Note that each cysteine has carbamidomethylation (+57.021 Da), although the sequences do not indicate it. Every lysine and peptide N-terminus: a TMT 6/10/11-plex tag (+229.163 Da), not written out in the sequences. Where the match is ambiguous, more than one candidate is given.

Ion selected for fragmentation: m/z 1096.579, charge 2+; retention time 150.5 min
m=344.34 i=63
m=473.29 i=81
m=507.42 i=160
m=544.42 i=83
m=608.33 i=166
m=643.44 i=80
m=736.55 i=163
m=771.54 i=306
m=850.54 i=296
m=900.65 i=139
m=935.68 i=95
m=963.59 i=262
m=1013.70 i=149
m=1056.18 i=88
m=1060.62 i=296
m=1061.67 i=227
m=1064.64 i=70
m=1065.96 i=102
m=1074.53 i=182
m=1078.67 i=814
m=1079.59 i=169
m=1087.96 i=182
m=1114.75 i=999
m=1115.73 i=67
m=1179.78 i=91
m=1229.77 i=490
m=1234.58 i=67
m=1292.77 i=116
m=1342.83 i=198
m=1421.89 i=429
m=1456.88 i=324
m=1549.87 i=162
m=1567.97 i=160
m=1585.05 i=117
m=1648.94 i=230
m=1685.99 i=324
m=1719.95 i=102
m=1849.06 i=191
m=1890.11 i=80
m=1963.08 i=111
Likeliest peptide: NYTQNIDTLEQVAGIQR
Probability correct: 99%
Molecular formula: C91[13C]4H155N26[15N]O32 | Matched intensity: 90% | Bonds covered: 14 of 16 | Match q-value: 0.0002 | Order not shown by the fragments: G14-I15, Q16-R17
Annotation:
m=344.34 i=63 b1
m=473.29 i=81 y4
m=507.42 i=160 b2
m=544.42 i=83 y5
m=608.33 i=166 b3
m=643.44 i=80 y6
m=736.55 i=163 b4
m=771.54 i=306 y7
m=850.54 i=296 b5
m=900.65 i=139 y8
m=935.68 i=95 a6
m=963.59 i=262 b6
m=1013.70 i=149 y9
m=1056.18 i=88 n/a
m=1060.62 i=296 b7-H2O
m=1061.67 i=227 n/a
m=1064.64 i=70 n/a
m=1065.96 i=102 n/a
m=1074.53 i=182 n/a
m=1078.67 i=814 b7
m=1079.59 i=169 b7 13C
m=1087.96 i=182 precursor-H2O^2
m=1114.75 i=999 y10
m=1115.73 i=67 y10 13C
m=1179.78 i=91 b8
m=1229.77 i=490 y11
m=1234.58 i=67 n/a
m=1292.77 i=116 b9
m=1342.83 i=198 y12
m=1421.89 i=429 b10
m=1456.88 i=324 y13
m=1549.87 i=162 b11
m=1567.97 i=160 y14-NH3
m=1585.05 i=117 y14
m=1648.94 i=230 b12
m=1685.99 i=324 y15
m=1719.95 i=102 b13
m=1849.06 i=191 y16
m=1890.11 i=80 b15
m=1963.08 i=111 n/a

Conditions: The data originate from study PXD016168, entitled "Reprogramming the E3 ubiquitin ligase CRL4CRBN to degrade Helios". Sample origin: Homo sapiens. The digestion used trypsin. Note that the data were acquired on Orbitrap Fusion Lumos with CID fragmentation. Fragment m/z values are accurate only to about 0.5.